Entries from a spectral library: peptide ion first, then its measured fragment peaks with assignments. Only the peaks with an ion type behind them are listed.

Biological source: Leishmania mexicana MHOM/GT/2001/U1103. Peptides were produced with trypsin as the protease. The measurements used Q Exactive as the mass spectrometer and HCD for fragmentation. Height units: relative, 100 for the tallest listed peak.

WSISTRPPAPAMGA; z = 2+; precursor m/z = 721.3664
256.108;23 (b(2)-H2O)
274.118;32 (b(2))
278.117;20 (y(3))
446.207;27 (y(5))
711.351;58 (y(8))
996.526;27 (b(9))
1055.533;100 (y(11))
1168.612;61 (y(12))
1255.647;54 (y(13))
Match confidence: 0.99